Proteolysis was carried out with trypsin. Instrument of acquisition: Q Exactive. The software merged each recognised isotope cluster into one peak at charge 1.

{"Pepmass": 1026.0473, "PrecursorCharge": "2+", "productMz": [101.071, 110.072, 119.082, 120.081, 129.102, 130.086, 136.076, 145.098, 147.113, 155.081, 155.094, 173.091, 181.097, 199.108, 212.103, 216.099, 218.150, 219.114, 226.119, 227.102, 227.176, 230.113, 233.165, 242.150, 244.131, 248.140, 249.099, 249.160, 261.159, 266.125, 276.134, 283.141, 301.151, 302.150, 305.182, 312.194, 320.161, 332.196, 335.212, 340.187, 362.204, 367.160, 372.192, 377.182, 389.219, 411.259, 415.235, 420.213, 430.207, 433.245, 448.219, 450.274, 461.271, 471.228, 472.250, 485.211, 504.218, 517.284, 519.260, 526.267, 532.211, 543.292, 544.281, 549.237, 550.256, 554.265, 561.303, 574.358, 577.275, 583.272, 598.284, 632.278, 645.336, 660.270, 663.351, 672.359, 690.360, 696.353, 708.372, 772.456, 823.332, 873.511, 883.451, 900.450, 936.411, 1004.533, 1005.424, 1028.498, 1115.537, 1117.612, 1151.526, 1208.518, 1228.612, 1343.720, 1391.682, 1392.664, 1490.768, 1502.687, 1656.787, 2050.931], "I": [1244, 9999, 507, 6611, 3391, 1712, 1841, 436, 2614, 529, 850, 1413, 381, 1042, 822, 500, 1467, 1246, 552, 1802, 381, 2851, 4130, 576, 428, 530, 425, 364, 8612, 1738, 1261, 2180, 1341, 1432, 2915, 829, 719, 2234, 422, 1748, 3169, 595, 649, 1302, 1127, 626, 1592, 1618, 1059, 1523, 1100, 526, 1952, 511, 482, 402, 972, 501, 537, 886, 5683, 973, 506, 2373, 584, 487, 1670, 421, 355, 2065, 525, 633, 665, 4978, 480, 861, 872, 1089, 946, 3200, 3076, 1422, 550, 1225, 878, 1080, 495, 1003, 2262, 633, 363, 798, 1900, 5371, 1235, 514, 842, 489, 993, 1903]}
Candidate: LFATQFPELMTPTIVTNK
Confidence: 99%
Backbone bonds with an ion: 13 of 17 | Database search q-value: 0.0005 | Residues the ladder does not order: L1-F2, P7-E8, P12-T13, T16-N17
Assigned peaks:
- immonium Q, 101.071
- immonium F, 120.081
- y(1)-H2O, 129.102
- y(1)-NH3, 130.086
- y(1), 147.113
- a(2), 233.165
- y(2)-NH3, 244.131
- b(2), 261.159
- internal-ATQ-H2O, 283.141
- internal-ATQ, 301.151
- internal-FAT-H2O, 302.150
- internal-PTI, 312.194
- internal-FAT, 320.161
- b(3), 332.196
- internal-PEL, 340.187
- y(3), 362.204
- internal-TQF, 377.182
- internal-PTIV, 411.259
- b(4)-H2O, 415.235
- b(4), 433.245
- internal-FATQ, 448.219
- y(4), 461.271
- internal-PELM, 471.228
- b(5)-H2O, 543.292
- b(5)-NH3, 544.281
- b(5), 561.303
- y(5), 574.358
- y(12)-H2O^2+, 663.351
- y(12)^2+, 672.359
- b(6)-H2O, 690.360
- b(6), 708.372
- y(7), 772.456
- y(8), 873.511
- y(9), 1004.533
- y(10), 1117.612
- y(12), 1343.720